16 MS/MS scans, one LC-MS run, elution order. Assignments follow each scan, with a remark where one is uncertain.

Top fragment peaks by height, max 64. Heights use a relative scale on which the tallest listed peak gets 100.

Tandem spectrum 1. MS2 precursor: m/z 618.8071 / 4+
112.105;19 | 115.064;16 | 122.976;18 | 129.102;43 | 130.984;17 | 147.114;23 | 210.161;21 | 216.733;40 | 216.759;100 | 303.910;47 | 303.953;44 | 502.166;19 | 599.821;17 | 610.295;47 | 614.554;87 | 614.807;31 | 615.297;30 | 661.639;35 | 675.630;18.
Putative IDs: no peptide assigned

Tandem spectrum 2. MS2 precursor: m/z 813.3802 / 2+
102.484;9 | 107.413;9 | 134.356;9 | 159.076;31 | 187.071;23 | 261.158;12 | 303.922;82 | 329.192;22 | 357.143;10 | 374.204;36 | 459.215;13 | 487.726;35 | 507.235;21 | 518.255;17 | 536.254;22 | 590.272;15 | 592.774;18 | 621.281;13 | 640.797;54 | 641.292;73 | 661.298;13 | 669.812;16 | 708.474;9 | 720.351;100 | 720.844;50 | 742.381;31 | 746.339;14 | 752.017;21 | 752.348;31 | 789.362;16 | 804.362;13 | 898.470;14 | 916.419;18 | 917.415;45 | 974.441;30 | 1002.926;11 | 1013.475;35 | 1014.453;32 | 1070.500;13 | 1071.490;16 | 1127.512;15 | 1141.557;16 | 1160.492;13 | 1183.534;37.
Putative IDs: no confident match

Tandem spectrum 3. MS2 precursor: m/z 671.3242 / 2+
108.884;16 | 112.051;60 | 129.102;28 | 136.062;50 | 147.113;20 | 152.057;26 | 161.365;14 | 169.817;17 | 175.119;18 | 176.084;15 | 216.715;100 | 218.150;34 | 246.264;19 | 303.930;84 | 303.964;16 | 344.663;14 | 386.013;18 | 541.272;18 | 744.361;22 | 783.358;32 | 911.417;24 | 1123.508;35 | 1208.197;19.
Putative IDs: unidentified

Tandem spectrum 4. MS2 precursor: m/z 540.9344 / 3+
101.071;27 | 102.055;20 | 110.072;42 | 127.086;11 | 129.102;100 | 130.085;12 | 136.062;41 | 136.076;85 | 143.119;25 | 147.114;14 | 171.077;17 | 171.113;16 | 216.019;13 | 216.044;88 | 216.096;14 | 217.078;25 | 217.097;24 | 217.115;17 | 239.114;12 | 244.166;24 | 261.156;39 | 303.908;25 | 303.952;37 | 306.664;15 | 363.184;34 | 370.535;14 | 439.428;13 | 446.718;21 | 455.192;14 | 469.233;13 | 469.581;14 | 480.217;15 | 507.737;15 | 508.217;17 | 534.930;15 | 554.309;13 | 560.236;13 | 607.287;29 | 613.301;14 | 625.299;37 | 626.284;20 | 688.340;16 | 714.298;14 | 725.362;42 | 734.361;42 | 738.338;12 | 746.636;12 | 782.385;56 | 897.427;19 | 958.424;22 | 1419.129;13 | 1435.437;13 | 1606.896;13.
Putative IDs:
1. ESHTAVVYTEKDNK (prob. 0.95)
Interpreted peaks: a(1) at 102.055; imm H at 110.072; y(1)-H2O at 129.102; y(1)-NH3 at 130.085; imm Y at 136.076; y(1) at 147.114; b(2) at 217.078; y(2) at 261.156; b(4) at 455.192; b(5)-H2O at 508.217; precursor-H2O^3 at 534.930; b(6)-H2O at 607.287; b(6) at 625.299; y(6) at 734.361; y(7) at 897.427

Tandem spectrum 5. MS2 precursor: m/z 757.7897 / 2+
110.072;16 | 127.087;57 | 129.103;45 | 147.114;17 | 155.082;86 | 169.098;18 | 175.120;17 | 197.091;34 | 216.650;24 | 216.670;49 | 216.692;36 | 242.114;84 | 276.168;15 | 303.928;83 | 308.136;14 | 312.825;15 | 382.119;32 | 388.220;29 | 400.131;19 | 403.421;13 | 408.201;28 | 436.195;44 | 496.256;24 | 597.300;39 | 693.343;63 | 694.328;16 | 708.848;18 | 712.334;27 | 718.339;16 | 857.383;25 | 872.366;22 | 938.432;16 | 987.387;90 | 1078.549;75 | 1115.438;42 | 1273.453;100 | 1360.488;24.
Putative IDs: unidentified

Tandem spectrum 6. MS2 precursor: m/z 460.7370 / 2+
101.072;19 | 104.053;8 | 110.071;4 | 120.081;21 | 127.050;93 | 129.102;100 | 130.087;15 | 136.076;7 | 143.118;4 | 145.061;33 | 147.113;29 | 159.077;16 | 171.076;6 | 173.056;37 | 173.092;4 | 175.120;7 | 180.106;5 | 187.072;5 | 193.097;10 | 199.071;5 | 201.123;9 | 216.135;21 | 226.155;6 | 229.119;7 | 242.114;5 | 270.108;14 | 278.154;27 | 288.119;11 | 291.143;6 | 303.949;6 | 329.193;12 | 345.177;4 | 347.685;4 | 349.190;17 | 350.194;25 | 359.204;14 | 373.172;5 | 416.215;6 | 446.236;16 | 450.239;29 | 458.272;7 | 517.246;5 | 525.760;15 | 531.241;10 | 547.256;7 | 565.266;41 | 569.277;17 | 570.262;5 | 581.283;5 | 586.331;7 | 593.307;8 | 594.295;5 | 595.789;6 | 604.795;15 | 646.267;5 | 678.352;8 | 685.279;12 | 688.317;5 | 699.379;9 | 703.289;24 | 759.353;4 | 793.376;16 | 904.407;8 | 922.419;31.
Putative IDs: none found
Some peaks fit a peptide that may have been co-isolated: GDASKEDIDTAMK (3+), giving y(1) at 147.113; b(2) at 173.056; y(2) at 278.154; y(3) at 349.190; y(4) at 450.239; y(5) at 565.266; y(6) at 678.352; b(7) at 703.289; y(7) at 793.376; y(8) at 922.419

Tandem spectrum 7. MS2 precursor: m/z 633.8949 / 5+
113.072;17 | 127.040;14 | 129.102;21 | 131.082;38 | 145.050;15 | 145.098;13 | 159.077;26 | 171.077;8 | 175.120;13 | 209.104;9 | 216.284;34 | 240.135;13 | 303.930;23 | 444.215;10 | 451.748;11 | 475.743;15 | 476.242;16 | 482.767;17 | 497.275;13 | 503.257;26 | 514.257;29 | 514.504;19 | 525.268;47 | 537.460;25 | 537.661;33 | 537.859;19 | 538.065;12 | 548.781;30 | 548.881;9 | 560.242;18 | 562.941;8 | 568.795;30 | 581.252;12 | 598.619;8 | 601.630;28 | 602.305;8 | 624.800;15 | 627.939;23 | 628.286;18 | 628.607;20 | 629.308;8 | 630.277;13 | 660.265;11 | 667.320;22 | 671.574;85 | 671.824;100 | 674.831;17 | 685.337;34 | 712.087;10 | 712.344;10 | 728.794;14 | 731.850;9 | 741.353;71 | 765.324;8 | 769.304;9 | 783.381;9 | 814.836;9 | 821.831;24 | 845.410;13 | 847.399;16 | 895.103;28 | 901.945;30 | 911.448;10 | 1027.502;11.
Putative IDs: no confident match

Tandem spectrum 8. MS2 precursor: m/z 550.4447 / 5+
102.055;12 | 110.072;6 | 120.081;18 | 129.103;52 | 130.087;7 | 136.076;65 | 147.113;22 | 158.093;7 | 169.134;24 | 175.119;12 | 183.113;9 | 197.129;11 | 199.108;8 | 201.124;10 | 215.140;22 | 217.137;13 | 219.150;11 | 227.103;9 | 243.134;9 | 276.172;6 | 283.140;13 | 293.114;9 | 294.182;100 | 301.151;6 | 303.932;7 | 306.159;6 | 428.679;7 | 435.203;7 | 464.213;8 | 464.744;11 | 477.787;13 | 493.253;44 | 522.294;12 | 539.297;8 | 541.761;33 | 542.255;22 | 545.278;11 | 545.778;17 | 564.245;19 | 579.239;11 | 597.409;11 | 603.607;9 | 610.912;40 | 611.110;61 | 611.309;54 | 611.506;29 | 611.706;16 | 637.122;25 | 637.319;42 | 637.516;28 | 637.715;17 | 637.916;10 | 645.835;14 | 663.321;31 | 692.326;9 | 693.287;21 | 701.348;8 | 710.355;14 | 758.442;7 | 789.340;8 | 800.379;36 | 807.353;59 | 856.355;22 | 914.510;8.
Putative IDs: no confident match

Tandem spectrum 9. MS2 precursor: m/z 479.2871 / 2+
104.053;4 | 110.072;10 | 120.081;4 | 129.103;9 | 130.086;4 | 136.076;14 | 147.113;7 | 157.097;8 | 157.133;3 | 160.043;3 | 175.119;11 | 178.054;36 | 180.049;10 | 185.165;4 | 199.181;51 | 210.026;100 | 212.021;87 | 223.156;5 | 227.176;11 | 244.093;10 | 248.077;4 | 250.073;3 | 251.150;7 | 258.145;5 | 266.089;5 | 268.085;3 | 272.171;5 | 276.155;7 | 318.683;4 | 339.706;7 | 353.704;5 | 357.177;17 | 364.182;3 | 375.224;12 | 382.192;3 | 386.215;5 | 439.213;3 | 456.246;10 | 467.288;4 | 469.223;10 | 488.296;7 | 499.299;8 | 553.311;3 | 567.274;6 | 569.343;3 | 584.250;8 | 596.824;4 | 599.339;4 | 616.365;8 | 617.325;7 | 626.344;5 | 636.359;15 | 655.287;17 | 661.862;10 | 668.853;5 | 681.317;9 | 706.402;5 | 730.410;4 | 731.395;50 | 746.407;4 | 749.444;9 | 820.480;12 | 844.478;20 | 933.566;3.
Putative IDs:
1. LLDQIVEK (prob. 0.95)
Interpreted peaks: y(1)-H2O at 129.103; y(1)-NH3 at 130.086; y(1) at 147.113; a(2) at 199.181; b(2) at 227.176; y(2)-H2O at 258.145; y(2) at 276.155; internal LDQ at 357.177; y(3) at 375.224; internal DQIV at 456.246; y(5)-NH3 at 599.339; y(5) at 616.365; y(6) at 731.395; y(7) at 844.478
Another precursor seems to contribute: HIMGQNVADYMR (3+), giving y(1) at 175.119; b(2) at 251.150; b(3) at 382.192; b(4) at 439.213; y(3) at 469.223; b(5) at 567.274; y(4) at 584.250; y(5) at 655.287; b(6) at 681.317

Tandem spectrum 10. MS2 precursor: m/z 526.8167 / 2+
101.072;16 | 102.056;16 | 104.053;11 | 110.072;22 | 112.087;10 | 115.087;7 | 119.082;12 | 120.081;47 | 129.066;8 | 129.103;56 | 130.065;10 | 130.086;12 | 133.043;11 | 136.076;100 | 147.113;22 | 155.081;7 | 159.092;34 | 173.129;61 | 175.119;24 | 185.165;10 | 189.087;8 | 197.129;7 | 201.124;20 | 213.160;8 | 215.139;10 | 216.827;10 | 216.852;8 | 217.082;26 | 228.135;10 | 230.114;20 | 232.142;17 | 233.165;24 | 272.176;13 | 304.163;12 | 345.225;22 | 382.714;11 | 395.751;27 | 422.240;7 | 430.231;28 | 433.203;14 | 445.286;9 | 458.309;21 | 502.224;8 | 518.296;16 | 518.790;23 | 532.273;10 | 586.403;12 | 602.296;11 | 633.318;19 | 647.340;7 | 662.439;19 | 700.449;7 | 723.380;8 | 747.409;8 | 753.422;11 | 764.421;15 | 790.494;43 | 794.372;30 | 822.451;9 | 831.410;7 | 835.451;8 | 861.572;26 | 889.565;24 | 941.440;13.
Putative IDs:
1. VYGKFLGLR (prob. 0.50)
Interpreted peaks: imm R-NH3 at 112.087; imm F at 120.081; imm Y at 136.076; y(1) at 175.119; y(3) at 345.225; y(7)^2 at 395.751; y(4) at 458.309; y(7) at 790.494

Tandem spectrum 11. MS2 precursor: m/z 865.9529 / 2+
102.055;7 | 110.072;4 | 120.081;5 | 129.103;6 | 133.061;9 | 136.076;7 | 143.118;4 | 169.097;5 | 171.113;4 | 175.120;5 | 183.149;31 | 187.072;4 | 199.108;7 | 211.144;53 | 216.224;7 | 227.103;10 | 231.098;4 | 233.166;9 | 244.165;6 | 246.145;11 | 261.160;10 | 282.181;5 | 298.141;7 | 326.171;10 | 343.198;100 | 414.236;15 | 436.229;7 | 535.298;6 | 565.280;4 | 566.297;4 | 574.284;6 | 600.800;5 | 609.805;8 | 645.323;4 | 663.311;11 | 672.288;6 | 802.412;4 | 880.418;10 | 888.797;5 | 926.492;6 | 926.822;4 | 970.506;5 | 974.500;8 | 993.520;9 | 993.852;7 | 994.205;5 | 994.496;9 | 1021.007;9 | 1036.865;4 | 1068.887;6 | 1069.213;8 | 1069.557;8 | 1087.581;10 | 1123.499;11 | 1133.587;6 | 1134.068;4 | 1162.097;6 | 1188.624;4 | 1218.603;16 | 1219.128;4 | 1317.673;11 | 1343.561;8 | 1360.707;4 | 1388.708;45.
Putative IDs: unassigned

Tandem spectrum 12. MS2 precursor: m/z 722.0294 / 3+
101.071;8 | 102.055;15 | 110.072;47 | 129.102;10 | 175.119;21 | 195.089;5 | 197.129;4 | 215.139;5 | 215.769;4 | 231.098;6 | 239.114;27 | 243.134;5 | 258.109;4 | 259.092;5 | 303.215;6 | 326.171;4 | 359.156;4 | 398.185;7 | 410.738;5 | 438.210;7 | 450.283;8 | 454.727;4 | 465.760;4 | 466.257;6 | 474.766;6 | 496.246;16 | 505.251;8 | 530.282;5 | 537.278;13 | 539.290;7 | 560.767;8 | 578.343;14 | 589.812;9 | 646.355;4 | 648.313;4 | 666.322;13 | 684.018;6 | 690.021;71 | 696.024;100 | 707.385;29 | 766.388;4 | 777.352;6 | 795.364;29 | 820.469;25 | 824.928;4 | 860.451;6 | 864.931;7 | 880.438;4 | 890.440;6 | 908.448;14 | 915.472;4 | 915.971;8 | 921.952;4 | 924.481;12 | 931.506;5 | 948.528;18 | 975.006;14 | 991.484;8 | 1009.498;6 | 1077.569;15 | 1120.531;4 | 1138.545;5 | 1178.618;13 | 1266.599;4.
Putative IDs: not identified

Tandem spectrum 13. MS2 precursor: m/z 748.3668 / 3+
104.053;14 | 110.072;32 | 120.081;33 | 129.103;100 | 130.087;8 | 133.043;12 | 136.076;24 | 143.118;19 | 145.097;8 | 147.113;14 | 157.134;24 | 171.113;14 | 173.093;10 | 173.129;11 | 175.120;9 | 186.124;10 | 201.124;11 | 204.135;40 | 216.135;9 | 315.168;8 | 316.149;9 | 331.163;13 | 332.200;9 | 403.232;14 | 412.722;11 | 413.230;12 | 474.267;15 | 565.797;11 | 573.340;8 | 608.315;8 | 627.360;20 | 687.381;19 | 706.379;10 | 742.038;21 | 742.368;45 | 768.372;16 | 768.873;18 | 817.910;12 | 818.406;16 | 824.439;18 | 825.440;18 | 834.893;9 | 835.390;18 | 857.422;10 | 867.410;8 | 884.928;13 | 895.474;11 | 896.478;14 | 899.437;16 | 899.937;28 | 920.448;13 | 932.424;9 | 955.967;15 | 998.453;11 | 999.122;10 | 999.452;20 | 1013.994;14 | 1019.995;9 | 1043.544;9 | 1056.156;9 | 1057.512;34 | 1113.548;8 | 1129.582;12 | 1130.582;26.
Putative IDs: no reliable match
Some peaks fit a peptide that may have been co-isolated: KSDIYVC[Carbamidomethyl]MISFAHNVAAQGK (3+), giving y(1) at 147.113; y(2) at 204.135; b(2) at 216.135; b(3) at 331.163; y(4) at 403.232; y(5) at 474.267; y(6) at 573.340; y(7) at 687.381; b(6) at 706.379; y(8) at 824.439; y(9) at 895.474; y(11) at 1129.582

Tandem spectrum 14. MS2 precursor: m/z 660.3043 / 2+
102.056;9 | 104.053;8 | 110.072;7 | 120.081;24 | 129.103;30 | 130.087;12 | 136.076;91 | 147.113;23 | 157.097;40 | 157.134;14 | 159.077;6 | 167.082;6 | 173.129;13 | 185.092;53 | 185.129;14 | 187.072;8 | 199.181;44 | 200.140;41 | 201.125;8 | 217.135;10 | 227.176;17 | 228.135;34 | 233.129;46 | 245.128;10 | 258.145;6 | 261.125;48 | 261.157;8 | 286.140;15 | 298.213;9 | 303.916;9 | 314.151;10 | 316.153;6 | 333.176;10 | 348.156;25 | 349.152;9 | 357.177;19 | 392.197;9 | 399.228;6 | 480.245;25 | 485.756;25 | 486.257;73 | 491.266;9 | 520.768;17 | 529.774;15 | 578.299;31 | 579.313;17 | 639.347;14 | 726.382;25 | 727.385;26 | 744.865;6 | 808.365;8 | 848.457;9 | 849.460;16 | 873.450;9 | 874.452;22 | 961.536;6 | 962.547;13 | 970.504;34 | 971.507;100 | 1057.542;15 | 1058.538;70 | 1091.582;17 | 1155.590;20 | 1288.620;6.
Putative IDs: unassigned
Some peaks fit a peptide that may have been co-isolated: YPSPFFVFGEK (2+), giving y(1) at 147.113; b(2) at 261.125; y(3) at 333.176; b(3) at 348.156; y(4) at 480.245; y(5) at 579.313; y(6) at 726.382; y(7) at 873.450; y(8) at 970.504; y(9) at 1057.542

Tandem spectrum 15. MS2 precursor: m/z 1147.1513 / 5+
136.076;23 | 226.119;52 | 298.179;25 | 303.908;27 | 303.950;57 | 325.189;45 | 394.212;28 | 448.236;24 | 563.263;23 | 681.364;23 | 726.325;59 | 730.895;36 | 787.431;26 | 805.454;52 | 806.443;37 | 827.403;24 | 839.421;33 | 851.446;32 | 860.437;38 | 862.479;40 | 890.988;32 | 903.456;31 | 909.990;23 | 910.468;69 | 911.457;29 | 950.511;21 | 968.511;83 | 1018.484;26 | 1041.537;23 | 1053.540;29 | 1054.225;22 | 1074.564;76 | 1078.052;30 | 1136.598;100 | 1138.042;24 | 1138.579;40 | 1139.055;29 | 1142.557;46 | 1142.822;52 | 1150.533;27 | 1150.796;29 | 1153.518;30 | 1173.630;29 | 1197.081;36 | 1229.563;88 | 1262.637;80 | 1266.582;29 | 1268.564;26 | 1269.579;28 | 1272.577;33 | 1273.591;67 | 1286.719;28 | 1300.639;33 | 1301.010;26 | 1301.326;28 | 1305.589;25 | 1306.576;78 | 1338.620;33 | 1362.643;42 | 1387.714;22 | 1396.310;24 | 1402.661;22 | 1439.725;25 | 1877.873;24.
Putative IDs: unidentified

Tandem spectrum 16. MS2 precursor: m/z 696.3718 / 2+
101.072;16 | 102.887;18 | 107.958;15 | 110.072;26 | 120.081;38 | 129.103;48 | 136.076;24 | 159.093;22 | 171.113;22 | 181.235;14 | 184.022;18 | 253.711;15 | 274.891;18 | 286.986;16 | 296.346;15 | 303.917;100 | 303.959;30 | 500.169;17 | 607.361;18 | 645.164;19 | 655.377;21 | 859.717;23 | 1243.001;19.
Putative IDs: none found

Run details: The biological source of the sample is Mus musculus. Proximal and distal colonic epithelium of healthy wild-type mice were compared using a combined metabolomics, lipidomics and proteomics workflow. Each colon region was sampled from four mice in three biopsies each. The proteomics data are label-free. Sample details: genotype: wild type; health: healthy. Enzyme: trypsin. Fragmentation by HCD; spectra measured on Q Exactive HF-X.